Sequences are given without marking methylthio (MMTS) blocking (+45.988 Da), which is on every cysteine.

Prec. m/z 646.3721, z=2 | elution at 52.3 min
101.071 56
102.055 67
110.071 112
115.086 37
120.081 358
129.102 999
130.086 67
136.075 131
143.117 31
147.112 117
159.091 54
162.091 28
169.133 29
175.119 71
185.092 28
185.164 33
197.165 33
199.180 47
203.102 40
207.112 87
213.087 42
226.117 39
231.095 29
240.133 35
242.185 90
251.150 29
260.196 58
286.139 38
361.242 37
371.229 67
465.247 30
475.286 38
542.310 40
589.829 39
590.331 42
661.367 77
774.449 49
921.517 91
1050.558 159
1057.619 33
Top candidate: LKEFIWNTLK
Confidence: confident
Mods: none
Molecular formula: C63H98N14O15
Bonds covered: 9 of 9
Neutral mass: 1290.730 Da
Residues the ladder does not order: none
What each peak is: 147.11 y1 +K; 260.20 y2 +L; 361.24 y3 +T; 475.29 y4 +N; 661.37 y5 +W; 774.45 y6 +I; 921.52 y7 +F; 1050.56 y8 +E; 589.83 y9 2+ +K; 242.19 b2 +LK; 371.23 b3 +E; 129.10 y1-H2O; 130.09 y1-NH3; 102.06 imm(E); 120.08 imm(F); 159.09 imm(W); 590.33 y9 2+ M+1

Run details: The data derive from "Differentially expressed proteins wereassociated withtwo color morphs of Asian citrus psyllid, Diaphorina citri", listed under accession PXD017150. Sample: Diaphorina citri. Protein cleavage by trypsin. Instrument of acquisition: Q Exactive.